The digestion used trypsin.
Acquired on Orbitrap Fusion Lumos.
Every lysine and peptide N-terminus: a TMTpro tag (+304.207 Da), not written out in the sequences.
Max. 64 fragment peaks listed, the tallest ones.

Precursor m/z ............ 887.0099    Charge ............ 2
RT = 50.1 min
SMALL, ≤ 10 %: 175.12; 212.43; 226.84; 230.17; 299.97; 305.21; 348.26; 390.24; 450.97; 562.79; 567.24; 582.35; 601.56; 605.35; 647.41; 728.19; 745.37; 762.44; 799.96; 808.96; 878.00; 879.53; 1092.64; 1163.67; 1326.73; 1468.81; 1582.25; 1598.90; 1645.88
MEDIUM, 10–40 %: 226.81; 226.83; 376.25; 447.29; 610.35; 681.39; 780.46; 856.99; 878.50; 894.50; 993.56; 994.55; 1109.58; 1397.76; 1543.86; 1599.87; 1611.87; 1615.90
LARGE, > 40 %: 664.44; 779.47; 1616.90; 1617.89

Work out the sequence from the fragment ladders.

The precursor's neutral mass is 1772.005 Da, given m/z 887.0099 and charge 2+.

y ladder, starting at 19.018 for water plus a proton, read from the C-terminus:
y1 175.12: +156.10 = R
y3 664.44: +489.32 = a gap that may be G + K(+304.21) (this step gives no order)
y4 779.47: +115.03 = D
y5 894.50: +115.03 = D
y6 993.56: +99.06 = V
y7 1092.64: +99.08 = V
y8 1163.67: +71.03 = A
y9 1326.73: +163.06 = Y
y10 1397.76: +71.03 = A
The gap from the last y ion to the whole peptide (MH+) is 375.25, which corresponds to A with the terminal +304.21

Reading from the N-terminal end, the b series starts at a proton (1.007):
b1 376.25: +375.24 = A with the terminal +304.21
b2 447.29: +71.04 = A
b3 610.35: +163.06 = Y
b4 681.39: +71.04 = A
b5 780.46: +99.07 = V
b6 879.53: +99.07 = V
b7 994.55: +115.02 = D
b8 1109.58: +115.03 = D
b10 1598.90: +489.32 = a gap that may be G + K(+304.21) (this step gives no order)
From: last b ion; to: whole peptide (MH+ - H2O); difference: 156.10 = R

Result: AAYAVVDD[489.32]R, incomplete where a mass is shown.

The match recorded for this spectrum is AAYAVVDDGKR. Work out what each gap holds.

GK(+304.21) accounts for the 489.32 gap (calc. 489.324).
Peptide mass: 1772.008 Da (calculated).

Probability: 99%
Annotated peaks: {"y1": 175.12, "y3": 664.44, "y4": 779.47, "y5": 894.50, "y6": 993.56, "y7": 1092.64, "y8": 1163.67, "y9": 1326.73, "y10": 1397.76, "b1": 376.25, "b2": 447.29, "b3": 610.35, "b4": 681.39, "b5": 780.46, "b6": 879.53, "b7": 994.55, "b8": 1109.58, "b10": 1598.90, "b10(2+)": 799.96, "y3-NH3": 647.41, "a1": 348.26, "a3": 582.35, "precursor-H2O(2+)": 878.00, "precursor-NH3(2+)": 878.50, "intact tag": 305.21}